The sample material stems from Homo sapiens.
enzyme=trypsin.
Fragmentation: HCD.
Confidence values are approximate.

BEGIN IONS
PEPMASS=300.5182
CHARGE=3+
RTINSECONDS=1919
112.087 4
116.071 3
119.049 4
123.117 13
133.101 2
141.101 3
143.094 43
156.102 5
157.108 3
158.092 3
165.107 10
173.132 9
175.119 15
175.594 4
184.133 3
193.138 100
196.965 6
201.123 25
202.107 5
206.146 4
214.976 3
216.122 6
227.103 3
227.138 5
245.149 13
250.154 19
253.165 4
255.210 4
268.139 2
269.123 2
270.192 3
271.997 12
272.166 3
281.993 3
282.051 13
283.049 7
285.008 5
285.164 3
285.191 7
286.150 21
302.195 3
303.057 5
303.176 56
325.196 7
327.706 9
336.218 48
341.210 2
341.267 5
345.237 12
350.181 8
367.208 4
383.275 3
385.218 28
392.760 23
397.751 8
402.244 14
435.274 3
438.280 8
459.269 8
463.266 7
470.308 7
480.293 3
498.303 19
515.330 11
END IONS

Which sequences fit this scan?
* DLRLVQR | 0.99

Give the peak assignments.
175.119 (y1), 303.176 (y2), 402.244 (y3), 515.330 (y4), 336.218 (y5++), 392.760 (y6++), 385.218 (b3), 498.303 (b4), 157.108 (y1-H2O), 158.092 (y1-NH3), 285.164 (y2-H2O), 286.150 (y2-NH3), 327.706 (y5-NH3++), 367.208 (b3-H2O), 480.293 (b4-H2O), 201.123 (a2), 470.308 (a4), 383.275 (int(LRL)), 112.087 (immonium R-NH3)

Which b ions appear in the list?
b3 and b4.

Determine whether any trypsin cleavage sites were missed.
1; cleavage was missed after R3.

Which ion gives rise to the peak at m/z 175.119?
The peak at m/z 175.119 belongs to y1, i.e. the last residue (R), charge 1+.

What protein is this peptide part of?
Translation initiation factor IF-3, mitochondrial (MTIF3, Q9H2K0), residues 113 to 119.